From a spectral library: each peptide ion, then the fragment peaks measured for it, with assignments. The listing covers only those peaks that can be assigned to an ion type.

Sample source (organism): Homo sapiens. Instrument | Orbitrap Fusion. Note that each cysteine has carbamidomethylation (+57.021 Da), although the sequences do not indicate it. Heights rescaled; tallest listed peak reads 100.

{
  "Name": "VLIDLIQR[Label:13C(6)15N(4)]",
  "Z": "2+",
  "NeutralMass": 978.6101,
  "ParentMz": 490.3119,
  "masses": [767.461, 654.370, 213.157, 342.200, 426.278, 313.191, 637.337],
  "heights": [100, 75, 43, 14, 14, 9, 3],
  "assignment": ["y6", "y5", "b2", "int LID", "y3", "y2", "y5-NH3"]
}
Confidence: 0.98